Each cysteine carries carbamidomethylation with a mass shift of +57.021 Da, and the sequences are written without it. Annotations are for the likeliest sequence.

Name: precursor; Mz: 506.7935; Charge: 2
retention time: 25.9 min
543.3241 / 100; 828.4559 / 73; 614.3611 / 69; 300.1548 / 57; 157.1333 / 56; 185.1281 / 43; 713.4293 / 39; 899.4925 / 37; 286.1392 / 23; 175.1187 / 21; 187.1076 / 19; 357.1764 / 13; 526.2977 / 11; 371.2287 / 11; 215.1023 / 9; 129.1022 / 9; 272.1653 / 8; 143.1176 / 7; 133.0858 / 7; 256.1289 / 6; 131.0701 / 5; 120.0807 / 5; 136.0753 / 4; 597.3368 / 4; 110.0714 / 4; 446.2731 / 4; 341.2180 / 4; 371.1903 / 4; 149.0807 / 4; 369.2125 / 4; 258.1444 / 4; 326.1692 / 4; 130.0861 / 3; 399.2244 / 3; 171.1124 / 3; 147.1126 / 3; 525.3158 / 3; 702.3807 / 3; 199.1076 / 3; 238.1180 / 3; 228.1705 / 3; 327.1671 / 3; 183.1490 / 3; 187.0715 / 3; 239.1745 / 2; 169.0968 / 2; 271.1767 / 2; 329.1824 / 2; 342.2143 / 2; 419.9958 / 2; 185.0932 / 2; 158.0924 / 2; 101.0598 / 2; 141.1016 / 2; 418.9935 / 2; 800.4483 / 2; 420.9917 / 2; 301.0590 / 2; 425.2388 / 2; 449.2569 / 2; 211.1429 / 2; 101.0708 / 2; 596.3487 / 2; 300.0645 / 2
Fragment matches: 543.3241 (y5) | 828.4559 (y8) | 614.3611 (y6) | 300.1548 (b3) | 157.1333 (a2) | 185.1281 (b2) | 713.4293 (y7) | 899.4925 (y9) | 286.1392 (ADV internal) | 175.1187 (y1) | 187.1076 (DV-CO internal) | 357.1764 (ADVA internal) | 526.2977 (y5-NH3) | 371.2287 (a4) | 215.1023 (DV internal) | 272.1653 (y5++) | 143.1176 (VA-CO internal) | 256.1289 (APS internal) | 597.3368 (y6-NH3) | 446.2731 (y4) | 369.2125 (PSAI internal) | 399.2244 (b4) | 171.1124 (VA internal) | 525.3158 (y5-H2O) | 238.1180 (APS-H2O internal) | 327.1671 (APSA internal) | 187.0715 (AD internal) | 169.0968 (AP internal) | 271.1767 (y2-NH3) | 342.2143 (y3-NH3) | 185.0932 (PS internal) | 158.0924 (y1-NH3) | 141.1016 (AP-CO internal) | 596.3487 (y6-H2O)
First choice: IADVAPSAIR (confidence 0.99)
Calculated monoisotopic mass: 1011.5713 Da
Cleavages seen: 7 of 9
Protein: Flap endonuclease 1 (FEN1, P39748)
Observed mass: 1011.572 Da
Residues the ladder does not order: S7-I9

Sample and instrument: The origin of the sample is Homo sapiens. The fragmentation method was HCD.